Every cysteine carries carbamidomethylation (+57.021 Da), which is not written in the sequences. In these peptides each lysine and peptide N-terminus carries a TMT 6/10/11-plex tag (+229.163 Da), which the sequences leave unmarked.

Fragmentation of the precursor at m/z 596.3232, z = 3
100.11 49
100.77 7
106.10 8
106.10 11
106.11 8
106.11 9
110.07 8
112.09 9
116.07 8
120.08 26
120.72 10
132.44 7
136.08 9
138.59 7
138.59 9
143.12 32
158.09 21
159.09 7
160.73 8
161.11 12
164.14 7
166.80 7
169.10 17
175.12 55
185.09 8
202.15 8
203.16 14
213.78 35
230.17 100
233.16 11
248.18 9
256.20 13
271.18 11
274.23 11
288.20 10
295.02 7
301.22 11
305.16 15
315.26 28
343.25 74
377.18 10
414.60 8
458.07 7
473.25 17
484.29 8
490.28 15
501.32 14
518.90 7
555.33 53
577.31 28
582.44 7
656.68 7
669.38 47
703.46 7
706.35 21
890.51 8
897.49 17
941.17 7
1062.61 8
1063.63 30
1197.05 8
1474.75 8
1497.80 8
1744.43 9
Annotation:
y1 +R 175.12
y4 +PAF 490.28
y5 +S 577.31
y6 +E 706.35
b1 +I 343.25
b3 +PD 555.33
b4 +N 669.38
b6 +LD 897.49
y1-17 158.09
y2-17 305.16
y4-17 473.25
a1 315.26
immonium R-17 112.09
immonium F 120.08
tag ion 230.17
Leading candidate: IPDNLDAIESPAFR (0.99)
Chemical formula: C77[13C]4H128N19[15N]O25
Calculated monoisotopic mass: 1785.9464 Da
Error: +0.8 ppm
Matched intensity: 49%
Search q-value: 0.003
Protein match: Protein suppressor of underreplication (SuUR, Q9VTE2)
Residues: 604-617
Taxon: Drosophila melanogaster
Observed mass: 1785.948 Da
Stretches of unproven order: P2-D3, L5-D6, A7-I8, P11-F13

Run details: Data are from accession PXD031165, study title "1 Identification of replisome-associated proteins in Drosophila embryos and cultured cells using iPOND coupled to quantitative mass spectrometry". Sample: Drosophila melanogaster. The sample: material: whole embryos; time: 3-5 h after egg laying (post-MZT); extract: iPOND streptavidin pull-down of EdU-labelled nascent chromatin; multiplexed conditions: EdU pulse and thymidine chase replicates. Enzyme: trypsin. The technique used to fragment the peptides was HCD.